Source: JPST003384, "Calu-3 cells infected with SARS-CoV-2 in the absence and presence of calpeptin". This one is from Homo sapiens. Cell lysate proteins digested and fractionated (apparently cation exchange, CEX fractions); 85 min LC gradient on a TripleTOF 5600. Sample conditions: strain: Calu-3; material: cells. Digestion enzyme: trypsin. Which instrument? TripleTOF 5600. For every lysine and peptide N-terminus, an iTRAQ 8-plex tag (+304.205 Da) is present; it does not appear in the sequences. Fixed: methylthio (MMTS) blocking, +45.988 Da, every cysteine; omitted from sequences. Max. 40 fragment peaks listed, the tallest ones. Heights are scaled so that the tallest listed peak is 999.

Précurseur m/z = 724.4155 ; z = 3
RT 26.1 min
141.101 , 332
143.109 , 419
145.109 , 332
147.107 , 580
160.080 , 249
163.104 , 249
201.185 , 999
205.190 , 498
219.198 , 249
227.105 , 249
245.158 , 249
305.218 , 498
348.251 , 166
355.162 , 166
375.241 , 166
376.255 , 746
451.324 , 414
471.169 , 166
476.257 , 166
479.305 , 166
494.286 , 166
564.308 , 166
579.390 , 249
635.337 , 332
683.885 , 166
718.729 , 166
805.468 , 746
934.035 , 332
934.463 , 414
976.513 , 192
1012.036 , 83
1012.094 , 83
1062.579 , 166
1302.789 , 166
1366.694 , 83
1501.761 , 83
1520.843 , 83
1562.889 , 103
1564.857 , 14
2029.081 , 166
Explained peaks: b1 376.26; y4 805.47; y1 451.32; b6 934.46; b3 635.34; a1 348.25; b7++ 683.89; precursor-NH3+++ 718.73
Ranked matches:
* AMQNNAKPEQK (0.98)
Modified residues: only the fixed ones; Precursor error: -2.3 ppm; Intensity explained: 29%; Bond coverage: 5 of 10; Protein's organism: Homo sapiens; Neutral mass: 2170.225 Da; Order taken from the database: M2-Q3, N4-A6, P8-Q10